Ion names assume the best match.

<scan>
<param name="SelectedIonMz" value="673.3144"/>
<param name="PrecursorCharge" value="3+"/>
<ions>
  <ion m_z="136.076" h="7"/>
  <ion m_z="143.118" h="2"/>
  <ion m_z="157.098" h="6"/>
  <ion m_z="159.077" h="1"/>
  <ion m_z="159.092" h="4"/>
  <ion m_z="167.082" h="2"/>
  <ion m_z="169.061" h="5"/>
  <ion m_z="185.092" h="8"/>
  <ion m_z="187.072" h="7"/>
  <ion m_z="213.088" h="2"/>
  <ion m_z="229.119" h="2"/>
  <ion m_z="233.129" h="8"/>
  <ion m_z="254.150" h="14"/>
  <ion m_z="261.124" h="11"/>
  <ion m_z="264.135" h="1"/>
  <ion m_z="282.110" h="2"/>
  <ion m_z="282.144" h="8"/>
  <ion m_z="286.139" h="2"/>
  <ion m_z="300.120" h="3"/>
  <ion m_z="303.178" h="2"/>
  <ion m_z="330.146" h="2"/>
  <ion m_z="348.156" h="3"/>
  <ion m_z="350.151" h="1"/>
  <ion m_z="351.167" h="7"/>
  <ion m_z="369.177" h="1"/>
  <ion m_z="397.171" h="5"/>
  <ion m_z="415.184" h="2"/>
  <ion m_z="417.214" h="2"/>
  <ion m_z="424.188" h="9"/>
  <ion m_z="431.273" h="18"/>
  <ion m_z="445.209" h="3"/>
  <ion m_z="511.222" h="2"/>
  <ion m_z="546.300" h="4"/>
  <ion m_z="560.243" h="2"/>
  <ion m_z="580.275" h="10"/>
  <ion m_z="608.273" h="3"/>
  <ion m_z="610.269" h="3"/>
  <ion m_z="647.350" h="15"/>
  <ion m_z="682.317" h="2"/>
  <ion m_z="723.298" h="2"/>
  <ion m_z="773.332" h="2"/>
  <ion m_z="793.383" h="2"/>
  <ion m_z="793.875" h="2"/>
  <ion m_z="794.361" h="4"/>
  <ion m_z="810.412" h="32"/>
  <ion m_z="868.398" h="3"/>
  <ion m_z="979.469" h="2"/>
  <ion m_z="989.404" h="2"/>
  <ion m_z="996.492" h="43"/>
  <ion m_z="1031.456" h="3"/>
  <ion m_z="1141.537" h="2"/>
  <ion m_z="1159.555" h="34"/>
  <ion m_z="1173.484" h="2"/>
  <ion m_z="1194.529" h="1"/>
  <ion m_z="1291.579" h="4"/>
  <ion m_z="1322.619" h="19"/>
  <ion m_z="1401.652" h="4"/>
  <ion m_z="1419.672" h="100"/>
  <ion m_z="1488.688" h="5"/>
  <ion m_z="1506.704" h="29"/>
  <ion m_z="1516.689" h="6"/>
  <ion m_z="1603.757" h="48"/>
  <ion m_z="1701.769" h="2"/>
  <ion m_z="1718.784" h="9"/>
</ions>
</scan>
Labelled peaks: 431.273 y3, 546.300 y4, 647.350 y5, 810.412 y6, 996.492 y7, 1159.555 y8, 580.275 y8^2, 1322.619 y9, 1419.672 y10, 1506.704 y11, 1603.757 y12, 1718.784 y13, 187.072 b2, 415.184 b4, 793.383 y6-NH3, 979.469 y7-NH3, 1141.537 y8-H2O, 1401.652 y10-H2O, 1488.688 y11-H2O, 793.875 y12-NH3^2, 1701.769 y13-NH3, 169.061 b2-H2O, 282.144 b3-H2O, 397.171 b4-H2O, 159.077 a2, 157.098 int. PS-CO, 167.082 int. PS-H2O, 185.092 int. PS, 213.088 int. DP, 229.119 int. ID, 233.129 int. PY-CO, 261.124 int. PY, 282.110 int. DPS-H2O, 286.139 int. GID, 300.120 int. DPS, 330.146 int. SPY-H2O, 348.156 int. SPY, 350.151 int. YW, 424.188 int. PYY, 445.209 int. PSPY, 511.222 int. SPYY, 608.273 int. PSPYY, 610.269 int. PYYW, 773.332 int. PYYWY, 136.076 immonium Y, 159.092 immonium W
Candidates:
#1 EGIDPSPYYWYTDQRK | 0.99
Chemical formula: C93H128N22O29
Calculated mass: 2016.9218 Da
Precursor mass error: -0.2 ppm
Intensity explained: 89%
Backbone bonds with an ion: 12 of 15
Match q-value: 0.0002

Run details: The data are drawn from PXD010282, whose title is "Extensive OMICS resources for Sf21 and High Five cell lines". Species in the dataset: Spodoptera frugiperda and Trichoplusia ni. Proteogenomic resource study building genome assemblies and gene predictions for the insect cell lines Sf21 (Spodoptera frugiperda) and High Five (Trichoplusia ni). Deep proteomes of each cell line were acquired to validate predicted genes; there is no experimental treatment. Experimental condition: strain: High Five; material: cells; extract: tryptic peptides, high pH reversed-phase prefractionated; method: MaxQuant Andromeda peak list, HCD FTMS. Cleaved with trypsin. Where isotope peaks gave a fragment's charge, it was converted to its singly charged m/z.